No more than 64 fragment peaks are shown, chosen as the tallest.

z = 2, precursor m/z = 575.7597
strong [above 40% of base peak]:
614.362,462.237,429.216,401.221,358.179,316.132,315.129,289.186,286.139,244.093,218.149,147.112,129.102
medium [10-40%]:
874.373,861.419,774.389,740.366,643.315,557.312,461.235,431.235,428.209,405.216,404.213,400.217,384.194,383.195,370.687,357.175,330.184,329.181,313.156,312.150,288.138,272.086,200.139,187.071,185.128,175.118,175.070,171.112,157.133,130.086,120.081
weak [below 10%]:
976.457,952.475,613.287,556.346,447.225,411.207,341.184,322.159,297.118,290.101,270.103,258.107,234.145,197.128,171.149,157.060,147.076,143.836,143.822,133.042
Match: SSDSC(+57.02)PATAVR
How sure: 90%
Mods: carbamidomethylation on C5 | Calculated monoisotopic mass: 1149.5084 Da | Backbone bonds with an ion: 5 of 10 | Protein: Rho GTPase-activating protein 29 (Arhgap29, Q8CGF1) | Residues: 1148-1158 | Species: Mus musculus
Peak identities: 614.362 (y6) | 175.118 (y1) | 861.419 (y8) | 272.086 (b3-H2O) | 774.389 (y7) | 175.070 (b2) | 147.076 (a2) | 976.457 (y9) | 157.060 (b2-H2O) | 290.101 (b3) | 133.042 (imm(C(cam)))

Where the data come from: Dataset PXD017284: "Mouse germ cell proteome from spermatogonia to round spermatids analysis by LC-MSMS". The sample originates from Mus musculus. The sample: material: male germ cells; time: round spermatids; fraction: fraction 1. Digestion of the proteins employed trypsin. Mass spectrometer Q Exactive HF, fragmentation HCD.